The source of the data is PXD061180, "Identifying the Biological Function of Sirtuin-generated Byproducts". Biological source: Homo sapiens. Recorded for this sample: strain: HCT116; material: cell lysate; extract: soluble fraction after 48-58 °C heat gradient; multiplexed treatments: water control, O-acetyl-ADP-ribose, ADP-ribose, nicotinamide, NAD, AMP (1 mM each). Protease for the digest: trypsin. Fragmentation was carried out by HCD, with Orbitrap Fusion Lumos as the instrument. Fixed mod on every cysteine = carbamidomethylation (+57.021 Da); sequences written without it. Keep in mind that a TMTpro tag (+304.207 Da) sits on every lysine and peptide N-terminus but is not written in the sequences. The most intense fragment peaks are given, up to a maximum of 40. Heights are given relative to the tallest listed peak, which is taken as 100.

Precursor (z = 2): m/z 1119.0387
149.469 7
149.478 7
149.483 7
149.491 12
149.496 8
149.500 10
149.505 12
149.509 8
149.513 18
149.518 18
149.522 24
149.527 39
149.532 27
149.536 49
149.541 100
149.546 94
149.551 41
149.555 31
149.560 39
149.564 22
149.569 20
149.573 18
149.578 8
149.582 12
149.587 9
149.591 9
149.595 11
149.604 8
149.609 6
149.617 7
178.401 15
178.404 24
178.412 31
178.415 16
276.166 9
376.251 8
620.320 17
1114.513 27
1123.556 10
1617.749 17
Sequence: AEDLFQDAYYQSPETR
Reliability: probable
Monoisotopic mass: 2236.0609 Da; Bonds covered: 4 of 15; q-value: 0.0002; From protein: Probable bifunctional dTTP/UTP pyrophosphatase/methyltransferase protein (ASMTL, O95671); Neutral mass: 2236.063 Da
Matched peaks:
| m/z | ion |
|---|---|
| 276.17 | y2 |
| 1114.51 | y9 |
| 1617.75 | y13 |
| 376.25 | b1 |
| 620.32 | b3 |
| 1123.56 | b7 |